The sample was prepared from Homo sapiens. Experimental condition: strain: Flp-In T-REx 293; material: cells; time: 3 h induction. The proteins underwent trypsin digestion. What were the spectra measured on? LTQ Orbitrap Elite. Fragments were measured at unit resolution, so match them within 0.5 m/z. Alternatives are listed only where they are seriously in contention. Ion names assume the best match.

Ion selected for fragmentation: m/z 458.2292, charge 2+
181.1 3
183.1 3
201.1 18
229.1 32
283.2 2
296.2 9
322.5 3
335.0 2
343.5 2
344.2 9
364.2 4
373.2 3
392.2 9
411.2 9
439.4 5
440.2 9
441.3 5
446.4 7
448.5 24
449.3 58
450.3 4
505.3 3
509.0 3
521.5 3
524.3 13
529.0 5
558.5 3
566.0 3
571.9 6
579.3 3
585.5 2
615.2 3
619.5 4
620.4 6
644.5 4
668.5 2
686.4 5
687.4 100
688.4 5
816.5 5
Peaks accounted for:
* 181.1 = y1 +R[+6.0201]
* 296.2 = y2 +D
* 411.2 = y3 +D
* 524.3 = y4 +L
* 687.4 = y5 +Y
* 344.2 = y5++
* 816.5 = y6 +E
* 229.1 = b2 +VE
* 392.2 = b3 +Y
* 505.3 = b4 +L
* 620.4 = b5 +D
* 201.1 = a2
* 364.2 = a3
* 449.3 = p-H2O++
* 688.4 = y5 13C
Best candidate: VEYLDDR[+6.0201] (firm)
Modifications: a heavy SILAC label on R7; Formula: C33[13C]6H60N10O15; Calculated monoisotopic mass: 914.4441 Da; Bonds covered: 6 of 6; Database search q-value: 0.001; Taxon: Homo sapiens; Measured neutral mass: 914.444 Da